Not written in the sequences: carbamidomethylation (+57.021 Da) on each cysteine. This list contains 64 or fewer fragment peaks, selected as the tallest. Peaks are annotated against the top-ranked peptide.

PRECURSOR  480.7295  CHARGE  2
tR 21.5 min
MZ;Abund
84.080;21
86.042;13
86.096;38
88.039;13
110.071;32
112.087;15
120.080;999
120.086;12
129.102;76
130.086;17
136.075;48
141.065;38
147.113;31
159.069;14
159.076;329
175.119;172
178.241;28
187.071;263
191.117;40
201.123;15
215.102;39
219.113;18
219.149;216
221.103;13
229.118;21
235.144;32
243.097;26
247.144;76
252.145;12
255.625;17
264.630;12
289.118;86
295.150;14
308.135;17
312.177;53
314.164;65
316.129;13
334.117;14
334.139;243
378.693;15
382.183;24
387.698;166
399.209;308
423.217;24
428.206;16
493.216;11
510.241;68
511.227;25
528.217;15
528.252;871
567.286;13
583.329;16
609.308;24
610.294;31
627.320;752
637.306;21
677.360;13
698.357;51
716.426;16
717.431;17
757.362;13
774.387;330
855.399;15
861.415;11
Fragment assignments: y1 (175.12), y2 (312.18), y3 (399.21), y4 (528.25), y4^2 (264.63), y5 (627.32), y5^2 (314.16), y6 (774.39), y6^2 (387.70), y7^2 (423.22), b2 (187.07), b3 (334.14), y2-17 (295.15), y3-17 (382.18), y4-18 (510.24), y4-17 (511.23), y4-18^2 (255.63), y5-18 (609.31), y5-17 (610.29), y6-17 (757.36), y6-18^2 (378.69), b3-18 (316.13), a1 (88.04), a2 (159.08), int AF-28 (191.12), int VE-28 (201.12), int AF (219.11), int FV-28 (219.15), int VE (229.12), int FV (247.14), Imm-H (110.07), Imm-R-17 (112.09), Imm-F (120.08)
What it could be:
#1 DAFVESHR: 0.99
Formula: C41H61N13O14 | Theoretical neutral mass: 959.4461 Da | Mass error: -1.7 ppm | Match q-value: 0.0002 | Observed mass: 959.444 Da | Stretches of unproven order: none

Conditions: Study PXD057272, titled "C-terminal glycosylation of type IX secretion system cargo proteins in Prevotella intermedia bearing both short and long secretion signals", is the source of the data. The sample was sourced from Prevotella intermedia ATCC 25611 = DSM 20706. Recorded for this sample: strain: ATCC 25611; medium: brain-heart infusion and tryptic soy broth with hemin, vitamin K and cysteine; time: 24 h growth. Digestion of the proteins employed trypsin. Note that the data were acquired on Orbitrap Fusion Lumos with HCD fragmentation.